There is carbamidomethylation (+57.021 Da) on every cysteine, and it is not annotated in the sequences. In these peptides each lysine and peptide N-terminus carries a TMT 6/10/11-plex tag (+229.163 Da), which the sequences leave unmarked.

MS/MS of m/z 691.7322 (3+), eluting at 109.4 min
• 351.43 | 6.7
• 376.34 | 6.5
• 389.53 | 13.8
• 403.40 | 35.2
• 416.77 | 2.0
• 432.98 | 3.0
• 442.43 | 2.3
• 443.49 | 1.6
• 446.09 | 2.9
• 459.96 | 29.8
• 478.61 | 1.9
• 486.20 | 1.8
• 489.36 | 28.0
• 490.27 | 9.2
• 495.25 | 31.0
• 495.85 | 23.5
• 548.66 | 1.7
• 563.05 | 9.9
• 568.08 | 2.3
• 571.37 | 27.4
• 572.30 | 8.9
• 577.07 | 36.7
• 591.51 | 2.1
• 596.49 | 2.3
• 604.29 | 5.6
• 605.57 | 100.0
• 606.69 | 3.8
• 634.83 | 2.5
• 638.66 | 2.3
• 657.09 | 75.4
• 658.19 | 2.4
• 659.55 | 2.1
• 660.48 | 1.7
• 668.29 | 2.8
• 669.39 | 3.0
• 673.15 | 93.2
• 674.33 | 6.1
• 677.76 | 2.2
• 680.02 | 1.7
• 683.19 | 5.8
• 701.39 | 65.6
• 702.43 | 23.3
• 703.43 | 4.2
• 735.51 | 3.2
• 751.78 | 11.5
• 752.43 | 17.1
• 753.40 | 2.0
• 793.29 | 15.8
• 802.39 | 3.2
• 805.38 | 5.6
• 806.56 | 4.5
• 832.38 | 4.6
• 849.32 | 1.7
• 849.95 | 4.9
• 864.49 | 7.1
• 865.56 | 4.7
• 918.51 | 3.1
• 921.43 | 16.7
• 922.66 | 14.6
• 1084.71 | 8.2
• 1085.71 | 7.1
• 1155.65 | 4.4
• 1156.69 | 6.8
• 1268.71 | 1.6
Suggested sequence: LVEPHIAYGYPN(deam)LK [very strong]
Modified residues: deamidation on N12; Calculated mass: 2072.1712 Da; Backbone bonds with an ion: 12 of 13; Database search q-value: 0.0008; Protein: Multisubstrate pseudouridine synthase 7 (PAPYR_1242, A0ABQ8USG0); Residues: 772-785; Protein's organism: Paratrimastix pyriformis; Precursor neutral mass: 2072.175 Da; Order not fixed by the main ion series: L1-V2
Matched peaks:
• 351.43 | 6.7 "?"
• 376.34 | 6.5 "y1+"
• 389.53 | 13.8 "?"
• 403.40 | 35.2 "b5++"
• 416.77 | 2.0 "?"
• 432.98 | 3.0 "?"
• 442.43 | 2.3 "b2+"
• 443.49 | 1.6 "?"
• 446.09 | 2.9 "?"
• 459.96 | 29.8 "b6++"
• 478.61 | 1.9 "?"
• 486.20 | 1.8 "?"
• 489.36 | 28.0 "y2+"
• 490.27 | 9.2 "y2+ isotope"
• 495.25 | 31.0 "b7++"
• 495.85 | 23.5 "?"
• 548.66 | 1.7 "?"
• 563.05 | 9.9 "?"
• 568.08 | 2.3 "?"
• 571.37 | 27.4 "b3+"
• 572.30 | 8.9 "b3+ isotope"
• 577.07 | 36.7 "b8++"
• 591.51 | 2.1 "?"
• 596.49 | 2.3 "?"
• 604.29 | 5.6 "y3+"
• 605.57 | 100.0 "b9++"
• 606.69 | 3.8 "?"
• 634.83 | 2.5 "y9++"
• 638.66 | 2.3 "?"
• 657.09 | 75.4 "?"
• 658.19 | 2.4 "?"
• 659.55 | 2.1 "?"
• 660.48 | 1.7 "?"
• 668.29 | 2.8 "b4+"
• 669.39 | 3.0 "?"
• 673.15 | 93.2 "?"
• 674.33 | 6.1 "?"
• 677.76 | 2.2 "?"
• 680.02 | 1.7 "?"
• 683.19 | 5.8 "?"
• 701.39 | 65.6 "y4+"
• 702.43 | 23.3 "y4+ isotope"
• 703.43 | 4.2 "?"
• 735.51 | 3.2 "b11++"
• 751.78 | 11.5 "y11++"
• 752.43 | 17.1 "?"
• 753.40 | 2.0 "?"
• 793.29 | 15.8 "b12++"
• 802.39 | 3.2 "?"
• 805.38 | 5.6 "b5+"
• 806.56 | 4.5 "?"
• 832.38 | 4.6 "?"
• 849.32 | 1.7 "?"
• 849.95 | 4.9 "?"
• 864.49 | 7.1 "y5+"
• 865.56 | 4.7 "y5+ isotope"
• 918.51 | 3.1 "b6+"
• 921.43 | 16.7 "y6+"
• 922.66 | 14.6 "?"
• 1084.71 | 8.2 "y7+"
• 1085.71 | 7.1 "y7+ isotope"
• 1155.65 | 4.4 "y8+"
• 1156.69 | 6.8 "?"
• 1268.71 | 1.6 "y9+"

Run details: Organism(s): Paratrimastix pyriformis. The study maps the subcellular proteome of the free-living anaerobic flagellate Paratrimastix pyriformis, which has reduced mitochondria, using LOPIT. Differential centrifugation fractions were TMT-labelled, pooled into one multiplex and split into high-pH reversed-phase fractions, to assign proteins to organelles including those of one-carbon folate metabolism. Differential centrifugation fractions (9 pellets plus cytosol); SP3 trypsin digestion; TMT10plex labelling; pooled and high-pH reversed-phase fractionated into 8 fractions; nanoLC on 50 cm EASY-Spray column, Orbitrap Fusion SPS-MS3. The sample: material: cells; tmt channels: differential centrifugation subcellular fractions (LOPIT). Protease used: trypsin. Recorded with CID fragmentation (instrument: Orbitrap Fusion). MS2 resolution: low (0.5 m/z tolerance).